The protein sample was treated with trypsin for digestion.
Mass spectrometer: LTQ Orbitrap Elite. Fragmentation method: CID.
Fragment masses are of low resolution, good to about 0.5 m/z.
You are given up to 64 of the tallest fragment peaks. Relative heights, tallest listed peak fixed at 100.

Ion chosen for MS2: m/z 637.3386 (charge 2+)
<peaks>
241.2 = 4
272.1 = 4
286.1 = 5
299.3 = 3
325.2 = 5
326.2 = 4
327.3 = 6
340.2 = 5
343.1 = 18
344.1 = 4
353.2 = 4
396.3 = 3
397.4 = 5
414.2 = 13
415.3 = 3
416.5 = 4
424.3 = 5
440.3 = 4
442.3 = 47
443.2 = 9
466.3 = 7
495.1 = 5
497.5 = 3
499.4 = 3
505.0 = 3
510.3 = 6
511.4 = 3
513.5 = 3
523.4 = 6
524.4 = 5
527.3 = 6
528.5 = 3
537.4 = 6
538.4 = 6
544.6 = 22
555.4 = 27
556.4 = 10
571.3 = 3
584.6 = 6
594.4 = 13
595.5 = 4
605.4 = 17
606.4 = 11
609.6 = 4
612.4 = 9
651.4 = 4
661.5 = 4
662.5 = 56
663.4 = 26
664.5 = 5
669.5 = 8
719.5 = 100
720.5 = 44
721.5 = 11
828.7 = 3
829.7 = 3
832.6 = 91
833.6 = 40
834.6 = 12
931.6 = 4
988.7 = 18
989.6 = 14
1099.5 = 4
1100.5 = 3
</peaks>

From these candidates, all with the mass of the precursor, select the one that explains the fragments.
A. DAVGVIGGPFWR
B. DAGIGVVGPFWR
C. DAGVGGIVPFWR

Selected: A, DAVGVIGGPFWR.

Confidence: 0.99
Peak annotations: 605.4 [y4], 662.5 [y5 +G], 719.5 [y6 +G], 832.6 [y7 +I], 931.6 [y8 +V], 466.3 [y8++], 988.7 [y9 +G], 544.6 [y10++ +V], 343.1 [b4], 442.3 [b5 +V], 555.4 [b6 +I], 612.4 [b7 +G], 669.5 [b8 +G], 325.2 [b4-H2O], 424.3 [b5-H2O], 537.4 [b6-H2O], 594.4 [b7-H2O], 651.4 [b8-H2O], 414.2 [a5], 443.2 [b5 13C], 556.4 [b6 13C], 595.5 [b7-H2O 13C], 663.4 [y5 13C], 720.5 [y6 13C], 833.6 [y7 13C], 989.6 [y9 13C]